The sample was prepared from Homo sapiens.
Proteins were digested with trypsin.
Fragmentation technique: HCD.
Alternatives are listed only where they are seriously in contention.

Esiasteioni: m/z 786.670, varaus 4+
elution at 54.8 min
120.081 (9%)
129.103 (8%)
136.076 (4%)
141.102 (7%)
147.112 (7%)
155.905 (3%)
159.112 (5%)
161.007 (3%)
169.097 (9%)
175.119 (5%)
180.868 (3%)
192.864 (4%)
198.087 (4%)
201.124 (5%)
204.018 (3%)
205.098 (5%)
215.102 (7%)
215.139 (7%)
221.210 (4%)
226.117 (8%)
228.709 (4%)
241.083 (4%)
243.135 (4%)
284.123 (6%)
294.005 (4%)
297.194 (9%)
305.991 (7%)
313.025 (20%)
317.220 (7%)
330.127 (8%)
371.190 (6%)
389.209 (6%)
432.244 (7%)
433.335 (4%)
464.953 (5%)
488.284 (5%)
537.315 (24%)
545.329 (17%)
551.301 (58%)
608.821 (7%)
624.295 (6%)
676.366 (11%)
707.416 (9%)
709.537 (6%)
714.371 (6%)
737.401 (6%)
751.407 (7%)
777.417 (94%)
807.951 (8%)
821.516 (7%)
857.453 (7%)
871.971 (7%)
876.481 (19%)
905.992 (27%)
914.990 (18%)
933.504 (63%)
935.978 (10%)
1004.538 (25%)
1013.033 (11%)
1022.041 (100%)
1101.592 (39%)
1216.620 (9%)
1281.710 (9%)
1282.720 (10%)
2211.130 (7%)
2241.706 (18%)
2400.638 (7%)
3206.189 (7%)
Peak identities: imm. F (120.081) | y1-H2O (129.103) | PA-CO internal (141.102) | y1 (147.112) | y3^2+ (159.112) | PA internal (169.097) | VT internal (201.124) | VD internal (215.102) | PAG internal (226.117) | b2-H2O (241.083) | DPA internal (284.123) | y3 (317.220) | b3 (330.127) | y7^2+ (389.209) | y4 (432.244) | LNLF internal (488.284) | y5 (545.329) | y11^2+ (551.301) | y12^2+ (608.821) | b6-H2O (624.295) | y6 (676.366) | y7 (777.417) | y8 (876.481) | b17-H2O^2+ (905.992) | b17^2+ (914.990) | y9 (933.504) | y10 (1004.538) | b19-H2O^2+ (1013.033) | b19^2+ (1022.041) | y11 (1101.592) | y12 (1216.620) | b21 (2211.130)
Interpretation: EEALQADKKLNLFIGASVDPAGVTMIDAVK
Confidence in the match: very likely, 90%
Next best: nothing close
Mods: none
Molecular formula: C139H231N35O45S
Monoisotopic mass: 3142.6584 Da
Bond coverage: 13 of 29
Source protein: E3 ubiquitin-protein ligase UBR4 (UBR4, Q5T4S7)
Order taken from the database: E1-A3, L4-S17, A28-V29